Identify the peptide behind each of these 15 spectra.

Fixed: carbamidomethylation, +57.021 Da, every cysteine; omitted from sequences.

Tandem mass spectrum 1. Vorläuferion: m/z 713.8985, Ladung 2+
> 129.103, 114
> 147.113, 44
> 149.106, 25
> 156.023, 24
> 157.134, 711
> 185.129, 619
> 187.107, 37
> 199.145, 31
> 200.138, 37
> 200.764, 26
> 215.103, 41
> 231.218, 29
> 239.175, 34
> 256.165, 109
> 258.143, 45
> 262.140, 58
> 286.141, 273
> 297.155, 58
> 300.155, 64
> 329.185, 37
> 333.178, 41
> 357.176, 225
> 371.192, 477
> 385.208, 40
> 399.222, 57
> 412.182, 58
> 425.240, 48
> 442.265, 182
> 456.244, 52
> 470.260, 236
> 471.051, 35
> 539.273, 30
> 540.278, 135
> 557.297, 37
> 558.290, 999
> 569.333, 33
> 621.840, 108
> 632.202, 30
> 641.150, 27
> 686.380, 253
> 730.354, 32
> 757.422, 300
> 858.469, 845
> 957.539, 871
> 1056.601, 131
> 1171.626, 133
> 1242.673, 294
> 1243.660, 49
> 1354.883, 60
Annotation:
- 147.11: y1
- 262.14: y2
- 333.18: y3
- 558.29: y6
- 686.38: y7
- 757.42: y8
- 858.47: y9
- 957.54: y10
- 1056.60: y11
- 1171.63: y12
- 1242.67: y13
- 621.84: y13^2
- 185.13: b2
- 256.17: b3
- 371.19: b4
- 470.26: b5
- 569.33: b6
- 129.10: y1-18
- 540.28: y6-18
- 157.13: a2
- 442.27: a5
- 187.11: DV-28 internal
- 199.15: VV internal
- 200.14: AK internal
- 215.10: DV internal
- 286.14: ADV internal
- 297.16: PGAA internal
- 300.16: IAD internal
- 385.21: ADVV internal
- 399.22: IADV internal
- 412.18: PGAAD internal
Suggested sequence: AIADVVTAKPGAADK [0.99]

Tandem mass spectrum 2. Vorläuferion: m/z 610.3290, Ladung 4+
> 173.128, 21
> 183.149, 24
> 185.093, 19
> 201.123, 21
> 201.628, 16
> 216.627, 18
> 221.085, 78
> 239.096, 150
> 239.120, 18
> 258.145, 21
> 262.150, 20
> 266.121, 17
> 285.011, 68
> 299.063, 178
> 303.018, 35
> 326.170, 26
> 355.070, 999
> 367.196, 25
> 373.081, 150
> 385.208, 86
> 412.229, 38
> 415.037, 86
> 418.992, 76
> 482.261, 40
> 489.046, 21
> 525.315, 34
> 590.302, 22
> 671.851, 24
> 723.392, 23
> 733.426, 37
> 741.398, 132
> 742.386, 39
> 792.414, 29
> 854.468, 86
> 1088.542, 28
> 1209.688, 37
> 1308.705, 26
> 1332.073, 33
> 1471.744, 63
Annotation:
- 412.23: y3
- 525.32: y4
- 741.40: y6
- 854.47: y7
- 1209.69: y10
- 185.09: b2
- 385.21: b4
- 482.26: b5
- 671.85: b13^2
- 1471.74: b14
- 258.15: y2-17
- 367.20: b4-18
- 326.17: PID internal
Suggested sequence: PSLSPIDAPDHVLELLSELHQK [0.90]

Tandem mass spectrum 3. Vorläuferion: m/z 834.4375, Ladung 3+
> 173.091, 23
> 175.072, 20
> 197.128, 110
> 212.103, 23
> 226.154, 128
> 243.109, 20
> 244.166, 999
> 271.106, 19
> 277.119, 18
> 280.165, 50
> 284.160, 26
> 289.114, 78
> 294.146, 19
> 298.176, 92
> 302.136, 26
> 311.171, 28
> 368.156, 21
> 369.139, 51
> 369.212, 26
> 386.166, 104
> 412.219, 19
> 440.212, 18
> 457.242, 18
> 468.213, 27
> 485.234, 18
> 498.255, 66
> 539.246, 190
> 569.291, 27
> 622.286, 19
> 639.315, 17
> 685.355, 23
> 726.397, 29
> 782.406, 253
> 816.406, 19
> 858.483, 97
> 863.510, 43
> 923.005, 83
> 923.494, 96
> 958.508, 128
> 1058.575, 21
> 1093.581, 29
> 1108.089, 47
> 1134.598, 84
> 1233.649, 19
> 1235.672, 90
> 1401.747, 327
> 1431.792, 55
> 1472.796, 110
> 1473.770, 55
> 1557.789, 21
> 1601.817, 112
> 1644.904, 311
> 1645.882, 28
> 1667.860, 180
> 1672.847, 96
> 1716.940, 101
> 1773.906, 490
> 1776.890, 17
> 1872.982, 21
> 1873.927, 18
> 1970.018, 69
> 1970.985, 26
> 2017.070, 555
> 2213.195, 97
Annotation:
- 244.17: y2
- 685.36: y6
- 782.41: y7
- 1093.58: y10
- 1644.90: y15
- 858.48: y16^2
- 923.01: y17^2
- 958.51: y18^2
- 2017.07: y19
- 1058.58: y20^2
- 2213.20: y21
- 175.07: b2
- 289.11: b3
- 386.17: b4
- 485.23: b5
- 226.15: y2-18
- 271.11: b3-18
- 368.16: b4-18
- 369.14: b4-17
- 468.21: b5-17
- 639.32: b7-18
- 457.24: a5
- 173.09: TA internal
- 197.13: PV internal
- 212.10: NP internal
- 280.17: PVT-18 internal
- 298.18: PVT internal
- 302.14: TAE internal
- 311.17: NPV internal
- 369.21: PVTA internal
- 412.22: NPVT internal
- 498.26: PVTAE internal
- 539.25: PPQTD internal
- 569.29: PVTAEA internal
Suggested sequence: SSNPVTAEAPAVQRPTLPPQTDPK [0.99]

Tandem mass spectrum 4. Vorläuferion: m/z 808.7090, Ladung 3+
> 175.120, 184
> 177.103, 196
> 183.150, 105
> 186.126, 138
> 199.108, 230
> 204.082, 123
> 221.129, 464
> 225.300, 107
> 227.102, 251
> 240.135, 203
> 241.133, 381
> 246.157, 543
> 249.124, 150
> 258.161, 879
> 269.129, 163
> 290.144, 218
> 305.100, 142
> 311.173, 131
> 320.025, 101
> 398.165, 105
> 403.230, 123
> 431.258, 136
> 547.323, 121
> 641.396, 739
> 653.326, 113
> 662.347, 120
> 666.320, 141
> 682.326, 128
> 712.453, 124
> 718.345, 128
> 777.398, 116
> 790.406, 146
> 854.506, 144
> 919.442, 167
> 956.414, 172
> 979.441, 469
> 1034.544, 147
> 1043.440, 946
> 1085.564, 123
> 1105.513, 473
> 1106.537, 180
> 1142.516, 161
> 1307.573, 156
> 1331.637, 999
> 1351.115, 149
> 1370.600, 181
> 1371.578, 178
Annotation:
- 175.12: y1
- 290.14: y2
- 403.23: y3
- 956.41: y7
- 1043.44: y8
- 1142.52: y9
- 1371.58: y12
- 249.12: b2
- 979.44: y18-18^2
- 718.35: b7-18
- 221.13: a2
Suggested sequence: TFAESTVIGFGGDVSDM[Oxidation]QYLDR [0.90]

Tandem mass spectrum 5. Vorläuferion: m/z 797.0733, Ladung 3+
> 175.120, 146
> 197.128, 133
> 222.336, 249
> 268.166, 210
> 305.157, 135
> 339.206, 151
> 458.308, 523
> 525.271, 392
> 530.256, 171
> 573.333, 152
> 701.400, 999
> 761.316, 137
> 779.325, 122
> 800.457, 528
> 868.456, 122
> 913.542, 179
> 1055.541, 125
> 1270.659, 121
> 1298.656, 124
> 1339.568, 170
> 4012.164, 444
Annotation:
- 175.12: y1
- 458.31: y4
- 573.33: y5
- 701.40: y6
- 800.46: y7
- 913.54: y8
- 197.13: PV internal
- 268.17: PGL internal
- 530.26: PVFAD internal
Suggested sequence: STPGLAGEPVFADSM[Oxidation]LVQDGLIR [0.90]

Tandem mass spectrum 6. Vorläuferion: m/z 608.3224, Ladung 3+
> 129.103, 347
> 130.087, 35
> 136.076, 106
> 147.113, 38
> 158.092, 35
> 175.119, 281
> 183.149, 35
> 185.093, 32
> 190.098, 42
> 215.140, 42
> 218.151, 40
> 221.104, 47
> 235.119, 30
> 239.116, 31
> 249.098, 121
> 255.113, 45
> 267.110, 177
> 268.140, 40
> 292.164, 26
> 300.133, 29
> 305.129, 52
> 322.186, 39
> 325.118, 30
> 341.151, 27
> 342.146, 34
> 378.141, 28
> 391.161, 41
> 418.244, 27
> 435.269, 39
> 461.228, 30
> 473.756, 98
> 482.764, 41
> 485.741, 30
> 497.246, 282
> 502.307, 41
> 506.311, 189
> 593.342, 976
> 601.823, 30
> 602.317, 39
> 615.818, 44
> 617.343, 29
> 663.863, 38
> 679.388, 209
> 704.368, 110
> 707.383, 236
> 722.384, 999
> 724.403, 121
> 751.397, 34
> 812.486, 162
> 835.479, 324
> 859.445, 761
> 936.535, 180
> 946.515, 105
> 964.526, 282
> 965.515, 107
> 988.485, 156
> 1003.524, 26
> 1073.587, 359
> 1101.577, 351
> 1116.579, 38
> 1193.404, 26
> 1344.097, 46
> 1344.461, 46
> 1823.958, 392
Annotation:
- 175.12: y1
- 322.19: y2
- 435.27: y3
- 506.31: y4
- 593.34: y5
- 722.38: y6
- 859.45: y7
- 988.49: y8
- 1116.58: y9
- 663.86: y11^2
- 497.25: b5
- 707.38: b7
- 835.48: b8
- 418.24: b8^2
- 964.53: b9
- 482.76: b9^2
- 1101.58: b10
- 615.82: b11^2
- 751.40: b14^2
- 158.09: y1-17
- 704.37: y6-18
- 485.74: y8-18^2
- 946.52: b9-18
- 473.76: b9-18^2
- 185.09: a2
- 679.39: a7
- 1073.59: a10
- 602.32: prec-18^3
- 239.12: EH-28 internal
- 249.10: EH-18 internal
- 267.11: EH internal
Suggested sequence: [Gln->pyro-Glu]-QTAGRPIKEHESALFR [0.99]

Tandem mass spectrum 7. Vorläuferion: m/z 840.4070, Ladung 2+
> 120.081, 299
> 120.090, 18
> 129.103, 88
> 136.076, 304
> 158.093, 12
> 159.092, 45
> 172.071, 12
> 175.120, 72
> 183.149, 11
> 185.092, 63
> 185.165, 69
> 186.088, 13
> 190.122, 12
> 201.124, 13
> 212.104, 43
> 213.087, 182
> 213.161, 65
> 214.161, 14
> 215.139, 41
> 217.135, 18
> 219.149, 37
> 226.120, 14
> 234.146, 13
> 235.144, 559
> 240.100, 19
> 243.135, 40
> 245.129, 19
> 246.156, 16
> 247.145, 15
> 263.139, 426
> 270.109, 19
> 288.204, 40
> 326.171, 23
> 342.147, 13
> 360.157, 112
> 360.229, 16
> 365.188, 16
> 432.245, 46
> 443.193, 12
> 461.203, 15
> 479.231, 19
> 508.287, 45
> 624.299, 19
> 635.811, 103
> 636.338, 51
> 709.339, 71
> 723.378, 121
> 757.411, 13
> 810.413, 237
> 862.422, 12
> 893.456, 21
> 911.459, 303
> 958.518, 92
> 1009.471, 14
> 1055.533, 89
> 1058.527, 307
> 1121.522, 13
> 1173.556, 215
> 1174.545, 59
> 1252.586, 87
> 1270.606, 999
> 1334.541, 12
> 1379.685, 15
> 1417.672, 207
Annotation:
- 175.12: y1
- 288.20: y2
- 508.29: y4
- 723.38: y6
- 810.41: y7
- 911.46: y8
- 1058.53: y9
- 1173.56: y10
- 1270.61: y11
- 635.81: y11^2
- 1417.67: y12
- 709.34: y12^2
- 263.14: b2
- 158.09: y1-17
- 893.46: y8-18
- 1252.59: y11-18
- 245.13: b2-18
- 235.14: a2
- 185.09: PD-28 internal
- 186.09: QG internal
- 213.09: PD internal
- 219.15: VF-28 internal
- 247.15: VF internal
- 360.16: FPD internal
- 461.20: PDFT internal
- 120.08: imm F
- 136.08: imm Y
Suggested sequence: YVFPDFTSSQGYLR [0.99]

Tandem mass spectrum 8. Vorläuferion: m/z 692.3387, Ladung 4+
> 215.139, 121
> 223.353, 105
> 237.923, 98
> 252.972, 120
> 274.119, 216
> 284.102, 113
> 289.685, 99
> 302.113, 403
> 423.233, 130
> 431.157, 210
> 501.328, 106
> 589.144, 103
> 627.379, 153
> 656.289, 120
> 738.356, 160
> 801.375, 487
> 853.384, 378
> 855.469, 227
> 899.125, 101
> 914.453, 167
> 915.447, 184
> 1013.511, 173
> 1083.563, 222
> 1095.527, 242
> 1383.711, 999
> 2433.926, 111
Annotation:
- 423.23: y3
- 738.36: y5
- 853.38: y6
- 1095.53: y8
- 656.29: y10^2
- 801.38: b7
- 914.45: b8
- 1013.51: b9
- 431.16: DWE internal
Suggested sequence: LSDDNKQIVIEEASENKDWETFR [0.90]

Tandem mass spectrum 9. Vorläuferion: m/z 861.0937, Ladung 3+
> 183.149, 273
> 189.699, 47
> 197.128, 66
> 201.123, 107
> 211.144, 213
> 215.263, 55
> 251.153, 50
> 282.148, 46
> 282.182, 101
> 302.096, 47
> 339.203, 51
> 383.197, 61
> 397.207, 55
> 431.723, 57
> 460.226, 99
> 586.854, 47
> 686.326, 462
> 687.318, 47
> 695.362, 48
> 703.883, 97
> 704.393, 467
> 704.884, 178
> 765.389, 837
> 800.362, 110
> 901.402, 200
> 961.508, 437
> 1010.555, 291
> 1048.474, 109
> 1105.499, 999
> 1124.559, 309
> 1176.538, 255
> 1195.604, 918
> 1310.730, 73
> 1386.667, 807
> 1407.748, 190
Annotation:
- 460.23: y4
- 686.33: y6
- 800.36: y7
- 901.40: y8
- 1048.47: y9
- 1105.50: y10
- 1176.54: y11
- 1386.67: y13
- 251.15: b2
- 765.39: b8
- 383.20: b8^2
- 431.72: b9^2
- 961.51: b10
- 1124.56: b11
- 1195.60: b12
- 183.15: PL-28 internal
- 197.13: PV internal
- 201.12: VT internal
- 211.14: PL internal
- 282.18: APL internal
- 339.20: AAPV internal
Suggested sequence: HIGVTDAAPVYAPLAGFTNPEGNNR [0.99]

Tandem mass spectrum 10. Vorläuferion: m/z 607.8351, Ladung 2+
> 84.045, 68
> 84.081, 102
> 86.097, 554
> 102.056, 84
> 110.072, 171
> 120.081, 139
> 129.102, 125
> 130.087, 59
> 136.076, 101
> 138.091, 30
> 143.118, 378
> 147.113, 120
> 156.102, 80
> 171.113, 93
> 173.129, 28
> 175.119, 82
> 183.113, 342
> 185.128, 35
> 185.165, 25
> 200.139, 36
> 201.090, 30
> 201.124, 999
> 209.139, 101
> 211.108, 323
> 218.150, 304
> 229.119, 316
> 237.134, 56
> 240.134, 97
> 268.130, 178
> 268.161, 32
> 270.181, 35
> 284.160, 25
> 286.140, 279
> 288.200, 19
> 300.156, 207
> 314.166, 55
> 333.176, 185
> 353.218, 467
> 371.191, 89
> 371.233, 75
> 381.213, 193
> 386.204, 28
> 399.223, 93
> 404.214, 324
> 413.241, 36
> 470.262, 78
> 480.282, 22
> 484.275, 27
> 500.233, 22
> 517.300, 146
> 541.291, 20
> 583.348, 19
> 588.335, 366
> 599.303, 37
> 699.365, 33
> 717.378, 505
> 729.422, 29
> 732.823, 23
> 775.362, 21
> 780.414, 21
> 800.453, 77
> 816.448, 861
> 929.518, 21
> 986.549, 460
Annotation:
- 147.11: y1
- 218.15: y2
- 333.18: y3
- 404.21: y4
- 517.30: y5
- 588.34: y6
- 717.38: y7
- 816.45: y8
- 986.55: y10
- 229.12: b2
- 286.14: b3
- 399.22: b4
- 129.10: y1-18
- 130.09: y1-17
- 200.14: y2-18
- 386.20: y4-18
- 699.37: y7-18
- 211.11: b2-18
- 268.13: b3-18
- 381.21: b4-18
- 480.28: b5-18
- 102.06: a1
- 201.12: a2
- 143.12: GI-28 internal
- 171.11: GI internal
- 185.13: AI internal
- 270.18: VGI internal
- 300.16: VEA internal
- 371.19: AIAD internal
- 413.24: IVEA internal
- 84.05: imm E-18
- 84.08: imm K-17
- 86.10: imm L/I
Suggested sequence: EVGIVEAIADAK [0.99]

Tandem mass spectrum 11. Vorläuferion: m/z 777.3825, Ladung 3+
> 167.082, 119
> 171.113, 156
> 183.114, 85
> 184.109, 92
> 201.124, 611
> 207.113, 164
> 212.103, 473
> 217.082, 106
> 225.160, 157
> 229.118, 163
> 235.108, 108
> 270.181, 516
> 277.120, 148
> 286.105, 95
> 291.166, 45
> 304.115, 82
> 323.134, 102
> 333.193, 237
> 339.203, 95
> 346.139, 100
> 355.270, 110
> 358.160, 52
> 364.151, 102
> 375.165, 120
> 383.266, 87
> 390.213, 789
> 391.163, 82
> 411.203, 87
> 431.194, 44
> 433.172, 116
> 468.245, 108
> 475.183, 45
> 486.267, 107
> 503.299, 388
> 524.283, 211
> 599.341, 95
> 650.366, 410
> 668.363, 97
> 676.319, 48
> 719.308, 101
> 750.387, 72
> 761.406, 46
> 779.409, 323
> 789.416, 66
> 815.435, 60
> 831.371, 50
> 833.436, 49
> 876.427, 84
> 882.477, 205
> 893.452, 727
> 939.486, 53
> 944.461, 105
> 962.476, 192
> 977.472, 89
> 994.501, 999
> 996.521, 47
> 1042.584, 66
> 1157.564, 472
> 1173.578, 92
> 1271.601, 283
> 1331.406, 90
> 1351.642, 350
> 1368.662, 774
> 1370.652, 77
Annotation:
- 333.19: y2
- 390.21: y3
- 503.30: y4
- 650.37: y5
- 779.41: y6
- 893.45: y7
- 994.50: y8
- 1157.56: y9
- 1271.60: y10
- 1368.66: y11
- 171.11: b2
- 270.18: b3
- 383.27: b4
- 599.34: b6
- 833.44: b8
- 962.48: b9
- 1173.58: b11
- 486.27: y4-17
- 761.41: y6-18
- 876.43: y7-17
- 977.47: y8-17
- 1351.64: y11-17
- 676.32: y11-17^2
- 668.36: b7-18
- 815.44: b8-18
- 355.27: a4
- 183.11: LS-18 internal
- 184.11: PN-28 internal
- 201.12: LS internal
- 207.11: SF-28 internal
- 212.10: PN internal
- 217.08: SE internal
- 235.11: SF internal
- 277.12: FE internal
- 286.11: SES-18 internal
- 304.12: SES internal
- 346.14: ESF-18 internal
- 364.15: ESF internal
- 375.17: PNY internal
- 391.16: NEF internal
Suggested sequence: LGVLSESFEPNYTNEFLGWK [0.99]

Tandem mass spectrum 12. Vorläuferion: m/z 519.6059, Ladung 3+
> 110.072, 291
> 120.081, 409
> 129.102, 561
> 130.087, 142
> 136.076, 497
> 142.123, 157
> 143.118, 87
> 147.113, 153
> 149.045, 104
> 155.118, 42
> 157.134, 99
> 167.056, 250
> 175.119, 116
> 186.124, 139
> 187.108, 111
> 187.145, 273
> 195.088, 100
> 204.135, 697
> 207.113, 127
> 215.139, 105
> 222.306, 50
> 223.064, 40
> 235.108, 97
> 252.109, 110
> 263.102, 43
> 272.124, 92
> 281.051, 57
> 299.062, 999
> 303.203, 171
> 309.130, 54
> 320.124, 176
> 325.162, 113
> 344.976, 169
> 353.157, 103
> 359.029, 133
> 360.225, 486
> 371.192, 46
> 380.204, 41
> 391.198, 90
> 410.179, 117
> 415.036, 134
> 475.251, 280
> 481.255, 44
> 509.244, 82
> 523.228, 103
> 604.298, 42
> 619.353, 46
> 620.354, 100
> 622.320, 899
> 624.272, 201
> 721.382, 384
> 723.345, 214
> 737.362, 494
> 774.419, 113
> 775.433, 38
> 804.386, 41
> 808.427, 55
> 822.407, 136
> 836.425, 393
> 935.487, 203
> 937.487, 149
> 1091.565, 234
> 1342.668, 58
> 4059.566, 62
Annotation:
- 147.11: y1
- 204.14: y2
- 303.20: y3
- 360.23: y4
- 475.25: y5
- 721.38: y7
- 1091.57: y11
- 1342.67: y14
- 215.14: b2
- 737.36: b8
- 836.43: b9
- 935.49: b10
- 129.10: y1-18
- 130.09: y1-17
- 186.12: y2-18
- 187.11: y2-17
- 187.15: a2
- 808.43: a9
- 195.09: GH internal
- 235.11: FD-28 internal
- 252.11: GGH internal
- 263.10: FD internal
- 272.12: GVD internal
- 309.13: GGHG internal
- 320.12: FDG internal
- 353.16: TGGH internal
- 371.19: GVDV internal
- 110.07: imm H
- 120.08: imm F
Suggested sequence: ITGGHGVDVVFDGVGK [0.99]

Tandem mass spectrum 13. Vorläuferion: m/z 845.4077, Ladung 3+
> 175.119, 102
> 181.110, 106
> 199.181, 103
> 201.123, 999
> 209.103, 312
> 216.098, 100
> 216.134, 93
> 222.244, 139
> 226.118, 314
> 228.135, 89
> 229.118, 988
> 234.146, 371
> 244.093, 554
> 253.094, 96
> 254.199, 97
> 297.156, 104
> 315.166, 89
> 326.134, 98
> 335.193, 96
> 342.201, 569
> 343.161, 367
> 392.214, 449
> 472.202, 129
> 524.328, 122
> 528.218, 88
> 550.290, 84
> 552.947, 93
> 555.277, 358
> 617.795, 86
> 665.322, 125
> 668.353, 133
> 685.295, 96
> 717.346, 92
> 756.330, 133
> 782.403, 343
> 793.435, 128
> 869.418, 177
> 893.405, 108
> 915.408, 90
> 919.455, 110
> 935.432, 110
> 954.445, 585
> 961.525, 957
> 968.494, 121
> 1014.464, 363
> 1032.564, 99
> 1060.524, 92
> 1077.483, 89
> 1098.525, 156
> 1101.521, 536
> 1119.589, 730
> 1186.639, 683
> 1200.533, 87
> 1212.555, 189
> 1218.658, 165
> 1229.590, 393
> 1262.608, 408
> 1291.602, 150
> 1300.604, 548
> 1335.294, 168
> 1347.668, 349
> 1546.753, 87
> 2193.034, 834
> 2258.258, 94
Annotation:
- 234.15: y2
- 335.19: y3
- 392.21: y4
- 555.28: y5
- 668.35: y6
- 782.40: y7
- 954.45: y9
- 1101.52: y10
- 1229.59: y11
- 1300.60: y12
- 935.43: y17^2
- 2193.03: y20
- 229.12: b2
- 342.20: b3
- 550.29: b5
- 665.32: b6
- 869.42: b8
- 968.49: b9
- 617.80: b11^2
- 717.35: b13^2
- 216.13: y2-18
- 1212.56: y11-17
- 201.12: a2
- 181.11: AH-28 internal
- 209.10: AH internal
- 228.14: NL internal
- 253.09: HD internal
- 343.16: DNL internal
Suggested sequence: DLIAHDGFVEHAQFGDNLYGTSK [0.90]

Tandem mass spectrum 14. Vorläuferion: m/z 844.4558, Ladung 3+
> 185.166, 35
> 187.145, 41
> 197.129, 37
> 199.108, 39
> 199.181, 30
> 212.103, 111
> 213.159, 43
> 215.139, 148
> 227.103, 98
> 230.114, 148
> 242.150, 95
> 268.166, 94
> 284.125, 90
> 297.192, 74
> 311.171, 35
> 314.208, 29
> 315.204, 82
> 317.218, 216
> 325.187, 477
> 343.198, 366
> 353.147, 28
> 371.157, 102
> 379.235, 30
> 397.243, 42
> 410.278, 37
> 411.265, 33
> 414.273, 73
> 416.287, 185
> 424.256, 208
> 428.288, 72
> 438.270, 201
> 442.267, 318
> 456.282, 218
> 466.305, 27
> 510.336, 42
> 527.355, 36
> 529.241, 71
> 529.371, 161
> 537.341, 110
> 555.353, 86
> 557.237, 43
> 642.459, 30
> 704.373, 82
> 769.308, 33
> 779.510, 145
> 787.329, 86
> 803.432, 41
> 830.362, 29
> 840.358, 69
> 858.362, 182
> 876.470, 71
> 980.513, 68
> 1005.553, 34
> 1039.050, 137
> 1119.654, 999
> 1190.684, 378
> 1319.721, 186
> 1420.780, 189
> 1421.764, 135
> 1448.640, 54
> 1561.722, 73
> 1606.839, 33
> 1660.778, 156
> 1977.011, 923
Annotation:
- 317.22: y3
- 416.29: y4
- 529.37: y5
- 642.46: y6
- 779.51: y7
- 1119.65: y10
- 1190.68: y11
- 1319.72: y12
- 1420.78: y13
- 1977.01: y18
- 242.15: b3
- 343.20: b4
- 456.28: b5
- 555.35: b6
- 325.19: b4-18
- 438.27: b5-18
- 537.34: b6-18
- 315.20: a4
- 428.29: a5
- 527.36: a6
- 185.17: LV-28 internal
- 187.15: TL-28 internal
- 197.13: VP internal
- 199.11: PE-28 internal
- 212.10: GAT-18 internal
- 213.16: LV internal
- 215.14: TL internal
- 227.10: PE internal
- 230.11: GAT internal
- 284.13: PEG internal
- 314.21: TLV internal
- 371.16: PEGS internal
- 557.24: PEGSW internal
- 704.37: PQDHII internal
Suggested sequence: IGATLVPEGSWTEAPQDHIIVGLK [0.99]

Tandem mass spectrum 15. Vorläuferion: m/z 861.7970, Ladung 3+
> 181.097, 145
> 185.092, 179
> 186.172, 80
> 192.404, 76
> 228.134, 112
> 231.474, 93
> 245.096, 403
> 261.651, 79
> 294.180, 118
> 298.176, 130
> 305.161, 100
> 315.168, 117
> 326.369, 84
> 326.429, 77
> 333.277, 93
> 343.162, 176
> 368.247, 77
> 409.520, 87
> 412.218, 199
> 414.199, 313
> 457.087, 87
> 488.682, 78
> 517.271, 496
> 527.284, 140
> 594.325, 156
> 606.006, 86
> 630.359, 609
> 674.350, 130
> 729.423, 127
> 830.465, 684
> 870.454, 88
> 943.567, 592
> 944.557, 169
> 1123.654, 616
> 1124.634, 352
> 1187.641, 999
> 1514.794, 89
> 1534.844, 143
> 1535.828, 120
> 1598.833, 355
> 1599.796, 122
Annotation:
- 181.10: y3^2
- 517.27: y5
- 630.36: y6
- 729.42: y7
- 830.47: y8
- 943.57: y9
- 1187.64: y11
- 594.33: y11^2
- 1598.83: y15
- 527.28: b6
- 674.35: b7
- 185.09: PS internal
- 228.13: IN internal
- 245.10: PM[Oxidation] internal
- 298.18: IPS internal
- 343.16: DAGV internal
- 412.22: PSIN internal
Suggested sequence: IADAGVFPTIPSINPM[Oxidation]LTVLGVGER [0.90]

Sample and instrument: Species of origin: Verticillium dahliae JR2. Enzymatic digestion was performed using trypsin. Measured on Q Exactive HF. Fragment peaks have been charge-reduced to 1+ wherever their charge could be determined.